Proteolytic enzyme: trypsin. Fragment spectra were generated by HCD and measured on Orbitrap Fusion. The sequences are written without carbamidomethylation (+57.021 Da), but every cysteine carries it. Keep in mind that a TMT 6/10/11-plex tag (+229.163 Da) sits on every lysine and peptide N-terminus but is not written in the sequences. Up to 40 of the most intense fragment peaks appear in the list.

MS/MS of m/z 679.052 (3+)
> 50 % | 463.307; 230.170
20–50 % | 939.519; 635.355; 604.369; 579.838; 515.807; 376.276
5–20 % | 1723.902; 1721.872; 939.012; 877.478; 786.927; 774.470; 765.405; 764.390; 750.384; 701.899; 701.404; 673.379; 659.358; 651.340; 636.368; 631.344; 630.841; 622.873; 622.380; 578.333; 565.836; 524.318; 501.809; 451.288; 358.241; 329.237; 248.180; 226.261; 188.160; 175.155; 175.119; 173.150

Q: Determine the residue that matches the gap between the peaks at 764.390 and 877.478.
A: The distance between the peaks is 113.088, which fits the residue mass of leucine or isoleucine (L/I), 113.084.

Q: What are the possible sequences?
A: QKWEQIEGN[Deamidated]SK
Confidence in the match: confident, 99%

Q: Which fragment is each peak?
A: 376.276 y1; 463.307 y2; 578.333 y3; 635.355 y4; 764.390 y5; 877.478 y6; 358.241 b2(2+); 451.288 b3(2+); 515.807 b4(2+); 579.838 b5(2+); 636.368 b6(2+); 786.927 b9(2+); 673.379 precursor-NH3(3+); 230.170 whole tag

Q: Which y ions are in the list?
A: y1, y2, y3, y4, y5 and y6.

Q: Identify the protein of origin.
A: Polypeptide N-acetylgalactosaminyltransferase 2 (GALNT2, Q10471), residues 520 to 530.

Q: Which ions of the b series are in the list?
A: b2, b3, b4, b5, b6 and b9.